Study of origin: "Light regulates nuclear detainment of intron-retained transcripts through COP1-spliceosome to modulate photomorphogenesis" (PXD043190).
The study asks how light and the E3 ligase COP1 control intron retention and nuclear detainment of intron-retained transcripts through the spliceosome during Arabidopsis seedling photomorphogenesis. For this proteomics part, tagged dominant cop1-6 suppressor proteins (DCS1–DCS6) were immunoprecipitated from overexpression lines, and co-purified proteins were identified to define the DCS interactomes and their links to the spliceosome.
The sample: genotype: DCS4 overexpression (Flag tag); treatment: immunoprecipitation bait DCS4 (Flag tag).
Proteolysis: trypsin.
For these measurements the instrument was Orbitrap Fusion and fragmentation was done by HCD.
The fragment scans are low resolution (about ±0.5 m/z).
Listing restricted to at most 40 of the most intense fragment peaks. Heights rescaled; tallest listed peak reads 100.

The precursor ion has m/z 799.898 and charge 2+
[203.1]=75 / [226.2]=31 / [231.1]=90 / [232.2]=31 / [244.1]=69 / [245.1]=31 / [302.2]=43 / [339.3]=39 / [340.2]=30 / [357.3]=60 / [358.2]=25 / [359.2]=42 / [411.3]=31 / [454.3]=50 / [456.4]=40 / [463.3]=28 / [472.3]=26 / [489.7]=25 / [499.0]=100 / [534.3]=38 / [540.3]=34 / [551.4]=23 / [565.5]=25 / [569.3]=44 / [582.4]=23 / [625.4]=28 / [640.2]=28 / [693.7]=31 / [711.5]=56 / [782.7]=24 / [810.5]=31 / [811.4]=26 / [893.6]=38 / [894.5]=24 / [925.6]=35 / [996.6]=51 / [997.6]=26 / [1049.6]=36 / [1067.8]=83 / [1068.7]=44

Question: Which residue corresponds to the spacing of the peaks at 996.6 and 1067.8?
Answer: The match is alanine (A): gap 71.2, residue mass 71.0.

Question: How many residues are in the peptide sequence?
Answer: The peptide is 16 residues long.

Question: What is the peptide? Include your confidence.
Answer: QDLPGALDDAAVTEAL
Est. probability: 99%
Competing matches: n/a

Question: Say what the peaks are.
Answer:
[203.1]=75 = y2 / [226.2]=31 = b2-H2O / [231.1]=90 = unassigned / [232.2]=31 = unassigned / [244.1]=69 = b2 / [245.1]=31 = unassigned / [302.2]=43 = unassigned / [339.3]=39 = b3-H2O / [340.2]=30 = unassigned / [357.3]=60 = b3 / [358.2]=25 = unassigned / [359.2]=42 = unassigned / [411.3]=31 = unassigned / [454.3]=50 = b4 / [456.4]=40 = unassigned / [463.3]=28 = unassigned / [472.3]=26 = unassigned / [489.7]=25 = unassigned / [499.0]=100 = unassigned / [534.3]=38 = unassigned / [540.3]=34 = unassigned / [551.4]=23 = unassigned / [565.5]=25 = b6-NH3 / [569.3]=44 = unassigned / [582.4]=23 = b6 / [625.4]=28 = unassigned / [640.2]=28 = unassigned / [693.7]=31 = unassigned / [711.5]=56 = unassigned / [782.7]=24 = unassigned / [810.5]=31 = b8 / [811.4]=26 = unassigned / [893.6]=38 = unassigned / [894.5]=24 = unassigned / [925.6]=35 = b9 / [996.6]=51 = b10 / [997.6]=26 = b10 13C / [1049.6]=36 = unassigned / [1067.8]=83 = b11 / [1068.7]=44 = b11 13C

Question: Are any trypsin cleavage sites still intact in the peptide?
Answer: None.